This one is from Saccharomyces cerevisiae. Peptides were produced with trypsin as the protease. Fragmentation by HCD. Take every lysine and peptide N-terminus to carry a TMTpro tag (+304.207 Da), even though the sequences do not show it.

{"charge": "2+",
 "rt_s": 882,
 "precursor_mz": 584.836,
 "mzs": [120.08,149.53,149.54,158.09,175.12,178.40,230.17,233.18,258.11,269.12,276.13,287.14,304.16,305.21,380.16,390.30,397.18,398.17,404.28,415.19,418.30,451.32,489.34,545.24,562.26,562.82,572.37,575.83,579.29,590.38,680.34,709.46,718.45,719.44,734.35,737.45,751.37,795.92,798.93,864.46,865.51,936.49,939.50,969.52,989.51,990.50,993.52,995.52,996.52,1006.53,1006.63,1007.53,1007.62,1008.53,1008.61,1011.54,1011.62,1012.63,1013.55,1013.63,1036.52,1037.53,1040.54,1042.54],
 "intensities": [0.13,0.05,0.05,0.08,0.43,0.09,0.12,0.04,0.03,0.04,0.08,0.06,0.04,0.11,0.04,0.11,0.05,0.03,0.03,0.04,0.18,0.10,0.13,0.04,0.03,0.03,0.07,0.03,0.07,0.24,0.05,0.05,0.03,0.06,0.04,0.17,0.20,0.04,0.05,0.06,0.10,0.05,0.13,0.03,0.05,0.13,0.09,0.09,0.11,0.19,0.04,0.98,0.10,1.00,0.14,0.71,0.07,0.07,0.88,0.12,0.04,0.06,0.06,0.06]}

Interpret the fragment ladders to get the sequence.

The precursor ion at m/z 584.836 carries charge 2+, so its neutral mass is 1167.657 Da.

The y ions, taken from the C-terminus, build up from water plus a proton (19.018):
y1 175.12: +156.10 = R
y2 304.16: +129.04 = E
y4 579.29: +275.13 = possibly F + Q (order not shown)
y5 680.34: +101.05 = T
y6 751.37: +71.03 = A
What is left from the last y ion to MH+: 417.29 = L/I with the terminal +304.21

b ladder, read from the N-terminal end, beginning with a proton (1.007):
b1 418.30: +417.29 = L/I with the terminal +304.21
b2 489.34: +71.04 = A
b3 590.38: +101.04 = T
b4 737.45: +147.07 = F
b5 865.51: +128.06 = Q
MH+ less water exceeds the last b ion by 285.14, corresponding to possibly E + R, or V + W (order not shown)

The assignment is IATFQER, and calculation gives its mass as 1167.657 Da. The ladders do not distinguish L from I.

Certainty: secure
Peak assignments: 175.12 y1 +R; 304.16 y2 +E; 579.29 y4 +FQ; 680.34 y5 +T; 751.37 y6 +A; 418.30 b1 +I; 489.34 b2 +A; 590.38 b3 +T; 737.45 b4 +F; 865.51 b5 +Q; 158.09 y1-17; 287.14 y2-17; 415.19 y3-17; 562.26 y4-17; 734.35 y6-17; 572.37 b3-18; 719.44 b4-18; 390.30 a1; 709.46 a4; 575.83 precursor-18^2; 120.08 F immonium; 305.21 whole tag